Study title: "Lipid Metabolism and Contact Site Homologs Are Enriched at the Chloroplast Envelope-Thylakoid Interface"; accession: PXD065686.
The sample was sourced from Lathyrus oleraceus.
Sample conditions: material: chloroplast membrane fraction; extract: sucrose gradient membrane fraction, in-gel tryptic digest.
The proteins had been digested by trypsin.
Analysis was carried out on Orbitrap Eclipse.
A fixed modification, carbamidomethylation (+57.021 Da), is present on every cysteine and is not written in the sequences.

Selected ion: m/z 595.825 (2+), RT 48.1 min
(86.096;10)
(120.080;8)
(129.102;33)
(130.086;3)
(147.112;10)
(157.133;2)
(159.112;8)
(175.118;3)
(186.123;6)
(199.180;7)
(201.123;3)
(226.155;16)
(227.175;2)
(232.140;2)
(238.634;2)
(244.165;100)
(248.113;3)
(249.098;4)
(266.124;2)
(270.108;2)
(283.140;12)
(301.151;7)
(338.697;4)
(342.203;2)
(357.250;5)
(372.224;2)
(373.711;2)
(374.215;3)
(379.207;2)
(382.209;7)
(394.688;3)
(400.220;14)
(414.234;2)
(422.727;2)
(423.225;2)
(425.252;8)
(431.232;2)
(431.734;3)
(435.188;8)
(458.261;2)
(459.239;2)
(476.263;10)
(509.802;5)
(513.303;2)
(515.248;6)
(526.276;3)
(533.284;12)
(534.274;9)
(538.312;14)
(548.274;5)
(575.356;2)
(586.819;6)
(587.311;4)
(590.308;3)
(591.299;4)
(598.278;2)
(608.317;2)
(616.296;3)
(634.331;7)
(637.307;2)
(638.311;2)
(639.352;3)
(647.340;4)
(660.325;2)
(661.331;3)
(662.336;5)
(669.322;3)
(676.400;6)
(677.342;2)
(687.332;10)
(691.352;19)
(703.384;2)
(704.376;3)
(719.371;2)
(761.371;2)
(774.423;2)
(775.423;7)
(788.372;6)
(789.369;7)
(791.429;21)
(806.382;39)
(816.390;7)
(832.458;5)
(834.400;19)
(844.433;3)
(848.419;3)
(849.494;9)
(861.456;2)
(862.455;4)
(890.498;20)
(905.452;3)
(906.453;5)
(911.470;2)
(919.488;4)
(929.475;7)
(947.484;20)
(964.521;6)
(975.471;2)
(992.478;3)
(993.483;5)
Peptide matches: {"N(deam)GKVDTAFIPK": "high, 99%"}
Mods: deamidation on N1 | Molecular formula: C54H87N13O17 | Share of listed intensity explained: 57% | Cleavages seen: 10 of 10 | Stretches of unproven order: none
Marked peaks:
244.165 → y2
129.102 → y1-18
791.429 → y7
947.484 → b9
890.498 → y8
834.400 → b8
226.155 → y2-18
400.220 → b4
538.312 → y10(2+)
283.140 → b3-18
687.332 → b7
147.112 → y1
86.096 → imm L/I
435.188 → int DTAF
120.080 → imm F
816.390 → b8-18
929.475 → b9-18
382.209 → b4-18
301.151 → b3
586.819 → prec-18(2+)
515.248 → b5
186.123 → int GK
676.400 → y6
509.802 → y9(2+)
357.250 → y3
919.488 → a9
587.311 → prec-17(2+)
616.296 → b6
130.086 → y1-17
669.322 → b7-18
598.278 → b6-18
372.224 → a4
575.356 → y5